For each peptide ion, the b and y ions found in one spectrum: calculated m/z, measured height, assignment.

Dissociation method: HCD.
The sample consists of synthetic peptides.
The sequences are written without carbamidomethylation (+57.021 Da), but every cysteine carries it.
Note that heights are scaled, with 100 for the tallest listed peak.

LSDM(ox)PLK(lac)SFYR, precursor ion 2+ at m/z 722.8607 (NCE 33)
175.119	9	y1
201.123	4	b2
316.150	19	b3
338.182	5	y2
443.245	1	y6 2+
463.186	5	b4
485.251	5	y3
491.771	16	y7 2+
560.238	1	b5
565.289	3	y8 2+
572.283	22	y4
772.399	22	y5
885.483	10	y6
960.471	1	b8
982.536	100	y7
1129.571	4	y8
1244.598	3	y9
1331.630	3	y10

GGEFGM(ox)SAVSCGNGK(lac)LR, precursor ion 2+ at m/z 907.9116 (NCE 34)
115.050	32	b2
175.119	100	y1
244.093	66	b3
288.203	42	y2
545.341	51	y4
595.218	19	b6
659.383	23	y5
716.405	71	y6

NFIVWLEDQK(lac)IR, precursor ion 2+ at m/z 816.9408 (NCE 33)
175.119	97	y1
262.119	100	b2
288.203	23	y2
375.203	98	b3
616.378	31	y4
860.447	28	y6
973.531	22	y7
1159.611	37	y8

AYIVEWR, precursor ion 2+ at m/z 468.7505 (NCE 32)
175.119	23	y1
235.108	65	b2
295.158	3	y4 2+
348.192	7	b3
351.700	2	y5 2+
361.198	39	y2
433.232	3	y6 2+
447.260	1	b4
490.241	33	y3
576.303	1	b5
589.309	95	y4
702.393	100	y5
865.457	5	y6

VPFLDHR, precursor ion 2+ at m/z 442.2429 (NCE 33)
175.119	31	y1
197.128	9	b2
270.648	1	y4 2+
312.178	100	y2
344.182	4	y5 2+
392.709	37	y6 2+
427.205	11	y3
540.289	35	y4
572.308	1	b5
687.357	55	y5
784.410	19	y6

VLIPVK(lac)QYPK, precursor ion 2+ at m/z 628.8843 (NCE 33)
147.113	14	y1
213.160	77	b2
244.166	10	y2
326.244	3	b3
407.229	7	y3
417.740	2	y6 2+
466.266	67	y7 2+
522.808	6	y8 2+
535.287	5	y4
735.404	18	y5
834.472	9	y6
931.525	100	y7
1044.609	12	y8
1157.693	1	y9